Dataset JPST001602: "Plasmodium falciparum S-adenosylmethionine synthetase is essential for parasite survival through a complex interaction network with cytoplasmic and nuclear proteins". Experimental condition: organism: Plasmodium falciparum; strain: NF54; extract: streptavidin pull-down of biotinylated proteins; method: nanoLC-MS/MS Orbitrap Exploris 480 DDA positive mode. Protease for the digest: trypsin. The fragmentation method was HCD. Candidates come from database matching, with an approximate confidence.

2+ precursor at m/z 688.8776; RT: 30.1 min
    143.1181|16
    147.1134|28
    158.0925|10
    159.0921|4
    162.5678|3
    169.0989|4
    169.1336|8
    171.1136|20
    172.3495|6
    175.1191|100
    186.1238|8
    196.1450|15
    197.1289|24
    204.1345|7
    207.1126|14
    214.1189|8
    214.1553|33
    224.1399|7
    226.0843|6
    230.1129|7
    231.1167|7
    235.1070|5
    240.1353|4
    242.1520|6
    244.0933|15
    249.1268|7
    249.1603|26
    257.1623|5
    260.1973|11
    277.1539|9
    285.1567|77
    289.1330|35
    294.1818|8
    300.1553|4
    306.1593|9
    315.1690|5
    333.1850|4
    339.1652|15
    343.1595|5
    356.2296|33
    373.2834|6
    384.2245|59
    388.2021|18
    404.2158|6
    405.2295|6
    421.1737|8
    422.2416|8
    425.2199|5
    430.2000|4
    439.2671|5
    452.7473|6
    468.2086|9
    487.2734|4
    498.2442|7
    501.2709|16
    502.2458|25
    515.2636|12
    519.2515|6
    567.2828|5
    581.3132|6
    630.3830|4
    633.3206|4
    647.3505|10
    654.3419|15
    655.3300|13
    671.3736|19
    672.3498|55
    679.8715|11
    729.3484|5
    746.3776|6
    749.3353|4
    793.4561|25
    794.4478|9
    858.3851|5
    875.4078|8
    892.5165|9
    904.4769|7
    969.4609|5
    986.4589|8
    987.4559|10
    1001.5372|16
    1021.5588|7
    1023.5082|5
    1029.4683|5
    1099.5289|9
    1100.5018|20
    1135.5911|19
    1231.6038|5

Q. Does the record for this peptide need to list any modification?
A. Negative.

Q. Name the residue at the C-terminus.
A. Lysine (K)

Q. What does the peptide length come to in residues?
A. Residues: 11.

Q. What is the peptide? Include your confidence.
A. QINEVYEQIIK, 0.99

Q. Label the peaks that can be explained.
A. 147.11 (y1), 214.16 (a2), 224.14 (b2-H2O), 242.15 (b2), 260.20 (y2), 339.17 (b3-NH3), 343.16 (internal NEV), 373.28 (y3), 421.17 (internal YEQ), 468.21 (b4-NH3), 567.28 (b5-NH3), 630.38 (y5), 679.87 (precursor-H2O 2+), 793.46 (y6), 892.52 (y7), 986.46 (b8-H2O), 987.46 (b8-H2O isotope), 1021.56 (y8), 1135.59 (y9)